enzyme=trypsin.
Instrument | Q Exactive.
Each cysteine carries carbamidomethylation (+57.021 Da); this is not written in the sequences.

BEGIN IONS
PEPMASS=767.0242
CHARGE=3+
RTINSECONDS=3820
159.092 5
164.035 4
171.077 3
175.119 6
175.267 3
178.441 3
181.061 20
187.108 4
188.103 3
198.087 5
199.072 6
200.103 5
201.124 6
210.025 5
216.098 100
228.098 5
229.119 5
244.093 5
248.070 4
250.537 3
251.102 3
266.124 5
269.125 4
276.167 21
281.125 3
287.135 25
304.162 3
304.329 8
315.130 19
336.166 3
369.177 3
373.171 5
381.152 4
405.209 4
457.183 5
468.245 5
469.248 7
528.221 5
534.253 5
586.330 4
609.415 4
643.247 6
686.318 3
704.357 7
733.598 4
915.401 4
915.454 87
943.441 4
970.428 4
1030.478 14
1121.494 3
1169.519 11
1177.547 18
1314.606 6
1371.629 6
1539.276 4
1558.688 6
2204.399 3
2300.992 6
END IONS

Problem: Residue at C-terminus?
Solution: Arginine (R)

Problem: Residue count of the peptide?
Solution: Residues: 21.

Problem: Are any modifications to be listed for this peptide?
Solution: No, there is none to report.

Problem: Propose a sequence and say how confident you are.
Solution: SQAQDLVDAGHFDPNAVEETR, near certain, 99%

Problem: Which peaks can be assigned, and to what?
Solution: 175.119 -> y1, 188.103 -> a2, 198.087 -> b2-H2O, 199.072 -> b2-NH3, 200.103 -> int. QA, 201.124 -> int. DL-CO, 216.098 -> b2, 229.119 -> int. DL, 244.093 -> int. QD, 266.124 -> int. AGH, 269.125 -> b3-H2O, 276.167 -> y2, 287.135 -> b3, 315.130 -> int. AQD, 381.152 -> int. DAGH, 405.209 -> y3, 457.183 -> int. GHFD, 534.253 -> y4, 686.318 -> y12 2+, 704.357 -> y6, 915.454 -> y8, 1030.478 -> y9, 1177.547 -> y10, 1314.606 -> y11, 1371.629 -> y12

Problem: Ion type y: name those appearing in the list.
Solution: y1, y2, y3, y4, y6, y8, y9, y10, y11 and y12.

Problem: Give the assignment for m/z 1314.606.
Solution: That peak, m/z 1314.606, is y11: the last 11 residues (HFDPNAVEETR), charge 1+.

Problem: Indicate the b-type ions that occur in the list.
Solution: b2 and b3.

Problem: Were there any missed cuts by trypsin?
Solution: None.